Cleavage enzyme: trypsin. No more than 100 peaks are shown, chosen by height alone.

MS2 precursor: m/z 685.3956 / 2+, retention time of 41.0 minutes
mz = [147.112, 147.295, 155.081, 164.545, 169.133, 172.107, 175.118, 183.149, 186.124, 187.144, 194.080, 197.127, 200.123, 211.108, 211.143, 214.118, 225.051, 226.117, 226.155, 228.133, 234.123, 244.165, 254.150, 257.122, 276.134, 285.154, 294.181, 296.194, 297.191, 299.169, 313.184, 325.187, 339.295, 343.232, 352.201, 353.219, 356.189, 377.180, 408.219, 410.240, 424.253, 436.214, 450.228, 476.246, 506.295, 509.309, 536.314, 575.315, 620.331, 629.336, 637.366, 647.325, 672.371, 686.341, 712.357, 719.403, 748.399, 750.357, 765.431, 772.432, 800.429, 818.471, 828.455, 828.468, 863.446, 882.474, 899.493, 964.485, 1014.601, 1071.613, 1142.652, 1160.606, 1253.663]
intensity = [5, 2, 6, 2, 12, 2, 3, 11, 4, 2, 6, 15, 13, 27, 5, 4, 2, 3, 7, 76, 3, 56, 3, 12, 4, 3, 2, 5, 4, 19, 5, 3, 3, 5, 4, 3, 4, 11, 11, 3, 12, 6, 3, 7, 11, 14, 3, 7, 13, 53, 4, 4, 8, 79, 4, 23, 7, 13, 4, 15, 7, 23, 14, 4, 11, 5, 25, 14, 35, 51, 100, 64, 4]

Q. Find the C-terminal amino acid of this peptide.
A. That is lysine (K).

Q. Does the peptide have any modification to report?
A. No, there is none to report.

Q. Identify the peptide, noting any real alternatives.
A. VQAGPVVNVYVPK (prob. 99%)

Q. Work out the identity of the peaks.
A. {"147.112": "y1", "155.081": "internal GP", "169.133": "internal PV-28", "186.124": "internal VN-28", "197.127": "internal PV", "211.108": "b2-17", "214.118": "internal VN", "226.117": "internal AGP", "226.155": "y2-18", "228.133": "b2", "244.165": "y2", "254.150": "internal GPV", "257.122": "internal QAG", "296.194": "internal PVV", "299.169": "b3", "313.184": "internal VVN", "325.187": "internal AGPV", "343.232": "y3", "353.219": "internal GPVV", "356.189": "b4", "377.180": "internal NVY", "410.240": "internal PVVN", "436.214": "b5-17", "476.246": "internal VNVY", "506.295": "y4", "509.309": "internal PVVNV", "536.314": "y10(2+)", "672.371": "internal PVVNVY", "719.403": "y6", "748.399": "b8-17", "765.431": "b8", "818.471": "y7", "1014.601": "y9", "1071.613": "y10", "1142.652": "y11"}

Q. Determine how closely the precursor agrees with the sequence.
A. Theoretical m/z 685.3955; mass error +0.1 ppm.

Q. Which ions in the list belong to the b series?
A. b2, b3, b4 and b8.

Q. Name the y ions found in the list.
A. y1, y2, y3, y4, y6, y7, y9, y10 and y11.

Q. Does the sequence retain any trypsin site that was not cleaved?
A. There are none.